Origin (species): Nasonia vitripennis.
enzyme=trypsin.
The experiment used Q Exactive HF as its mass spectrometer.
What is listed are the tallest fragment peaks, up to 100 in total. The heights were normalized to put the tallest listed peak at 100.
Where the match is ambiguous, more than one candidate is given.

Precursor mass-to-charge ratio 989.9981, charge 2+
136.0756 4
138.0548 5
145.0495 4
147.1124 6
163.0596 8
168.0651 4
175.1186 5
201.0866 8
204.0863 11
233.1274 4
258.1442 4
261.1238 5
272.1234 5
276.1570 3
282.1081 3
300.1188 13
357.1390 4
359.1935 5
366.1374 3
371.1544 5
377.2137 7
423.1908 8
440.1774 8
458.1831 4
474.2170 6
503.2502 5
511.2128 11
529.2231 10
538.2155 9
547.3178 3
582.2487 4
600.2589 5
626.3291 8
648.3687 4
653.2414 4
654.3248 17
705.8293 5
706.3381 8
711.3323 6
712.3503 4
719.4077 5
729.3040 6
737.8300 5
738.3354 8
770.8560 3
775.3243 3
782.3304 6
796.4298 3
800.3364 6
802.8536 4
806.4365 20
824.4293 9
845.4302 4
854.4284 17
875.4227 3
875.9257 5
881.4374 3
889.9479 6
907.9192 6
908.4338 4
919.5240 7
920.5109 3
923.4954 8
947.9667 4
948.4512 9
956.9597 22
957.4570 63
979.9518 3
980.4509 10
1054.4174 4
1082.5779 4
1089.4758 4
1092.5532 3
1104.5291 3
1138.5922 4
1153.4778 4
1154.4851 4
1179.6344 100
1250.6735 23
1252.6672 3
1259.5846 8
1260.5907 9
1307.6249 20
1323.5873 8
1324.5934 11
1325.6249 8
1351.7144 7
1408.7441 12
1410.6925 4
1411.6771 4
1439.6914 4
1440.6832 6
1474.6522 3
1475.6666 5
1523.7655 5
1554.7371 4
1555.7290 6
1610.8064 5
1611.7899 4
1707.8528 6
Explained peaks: {"immonium Y": 136.0756, "y1": 175.1186, "b2": 201.0866, "b3": 272.1234, "int. PSD-H2O": 282.1081, "int. PSD": 300.1188, "int. PSDG": 357.1390, "int. APSD": 371.1544, "y3": 377.2137, "int. PSDGTA": 529.2231, "y5": 547.3178, "y6": 648.3687, "y7": 719.4077, "b8": 729.3040, "b9-H2O": 782.3304, "b9": 800.3364, "y8": 806.4365, "y17-H2O²⁺": 845.4302, "y17²⁺": 854.4284, "y18-NH3²⁺": 881.4374, "y18²⁺": 889.9479, "y9": 919.5240, "y10": 1082.5779, "y11": 1179.6344, "y12": 1250.6735, "y13": 1351.7144, "y14": 1408.7441, "y15": 1523.7655, "y16": 1610.8064, "y17": 1707.8528}
Putative peptide: AEAPSDGTAPYISATAVTTR, 90%
Elemental formula: C84H135N23O32
Calculated monoisotopic mass: 1977.9643 Da
Error: +8.7 ppm
Explained intensity: 40%
Bond coverage: 16 of 19
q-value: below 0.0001
Precursor neutral mass: 1977.982 Da
Further peaks fit a co-eluting peptide: YPIEHGIITNWDDM[+15.9949]EK, 2+, precursor 988.96. Ions: y1 147.1124, b2 261.1238, y2 276.1570, y3 423.1908, b4 503.2502, y4 538.2155, y5 653.2414, b8 923.4954, y8 1054.4174, b10 1138.5922, b12 1439.6914, y12 1474.6522